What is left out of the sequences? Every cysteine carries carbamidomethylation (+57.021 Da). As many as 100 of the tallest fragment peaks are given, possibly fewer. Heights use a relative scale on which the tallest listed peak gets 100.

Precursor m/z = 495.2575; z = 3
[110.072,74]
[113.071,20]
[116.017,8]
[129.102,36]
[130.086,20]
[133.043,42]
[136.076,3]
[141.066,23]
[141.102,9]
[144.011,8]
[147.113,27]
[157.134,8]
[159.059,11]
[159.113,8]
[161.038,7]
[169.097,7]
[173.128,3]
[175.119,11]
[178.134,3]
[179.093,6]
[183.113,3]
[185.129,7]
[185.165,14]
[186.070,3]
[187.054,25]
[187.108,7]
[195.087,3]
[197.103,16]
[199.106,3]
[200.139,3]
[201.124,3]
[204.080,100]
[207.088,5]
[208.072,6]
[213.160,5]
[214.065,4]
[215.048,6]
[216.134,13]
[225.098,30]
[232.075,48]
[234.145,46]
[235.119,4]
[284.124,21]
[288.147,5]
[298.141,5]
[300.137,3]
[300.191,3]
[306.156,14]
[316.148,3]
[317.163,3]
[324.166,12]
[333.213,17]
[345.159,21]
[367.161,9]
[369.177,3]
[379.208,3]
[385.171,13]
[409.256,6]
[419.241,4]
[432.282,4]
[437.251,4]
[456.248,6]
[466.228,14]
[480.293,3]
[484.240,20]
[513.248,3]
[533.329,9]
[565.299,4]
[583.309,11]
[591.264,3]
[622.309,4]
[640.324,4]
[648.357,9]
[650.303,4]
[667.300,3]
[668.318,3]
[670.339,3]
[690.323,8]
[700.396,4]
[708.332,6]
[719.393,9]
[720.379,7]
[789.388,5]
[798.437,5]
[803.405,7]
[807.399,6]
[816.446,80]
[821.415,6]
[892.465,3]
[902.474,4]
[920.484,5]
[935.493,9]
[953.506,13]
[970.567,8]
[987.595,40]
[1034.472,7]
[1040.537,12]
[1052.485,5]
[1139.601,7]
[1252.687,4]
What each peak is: 147.113 is y1, 234.145 is y2, 333.213 is y3, 432.282 is y4, 533.329 is y5, 648.357 is y6, 719.393 is y7, 816.446 is y8, 953.506 is y9, 1040.537 is y10, 1139.601 is y11, 1252.687 is y12, 232.075 is b2, 345.159 is b3, 668.318 is b6, 1052.485 is b10, 129.102 is y1-H2O, 130.086 is y1-NH3, 216.134 is y2-H2O, 798.437 is y8-H2O, 935.493 is y9-H2O, 214.065 is b2-H2O, 513.248 is b5-H2O, 650.303 is b6-H2O, 1034.472 is b10-H2O, 133.043 is a1, 204.080 is a2, 317.163 is a3, 640.324 is a6, 141.102 is internal-PA-CO, 157.134 is internal-AI-CO, 159.113 is internal-VS-CO, 169.097 is internal-PA, 173.128 is internal-TV-CO, 183.113 is internal-TV-H2O, 185.129 is internal-AI, 185.165 is internal-IV-CO, 187.108 is internal-VS, 197.103 is internal-SH-CO, 201.124 is internal-TV, 207.088 is internal-SH-H2O, 213.160 is internal-IV, 225.098 is internal-SH, 235.119 is internal-HP, 284.124 is internal-PAD, 298.141 is internal-DTV-H2O, 300.191 is internal-IVS, 306.156 is internal-HPA, 316.148 is internal-DTV, 324.166 is internal-VSH, 385.171 is internal-PADT, 437.251 is internal-IVSH, 484.240 is internal-PADTV, 583.309 is internal-PADTVV, 110.072 is imm H
Suggested sequence: CAIVSHPADTVVSK - almost certain
Modifications: only the fixed ones
Elemental formula: C63H106N18O21S
Calculated monoisotopic mass: 1482.7501 Da
Error: +0.4 ppm
Order not fixed by the main ion series: C1-A2

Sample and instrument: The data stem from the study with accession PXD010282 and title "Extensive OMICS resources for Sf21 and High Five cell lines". Species listed for the study: Spodoptera frugiperda and Trichoplusia ni. Sample details: strain: Sf21; material: cells; extract: tryptic peptides, high pH reversed-phase prefractionated; method: MaxQuant Andromeda peak list, HCD FTMS. Protein cleavage by trypsin. Processing: isotope clusters collapsed and converted to charge 1; other peaks left as measured.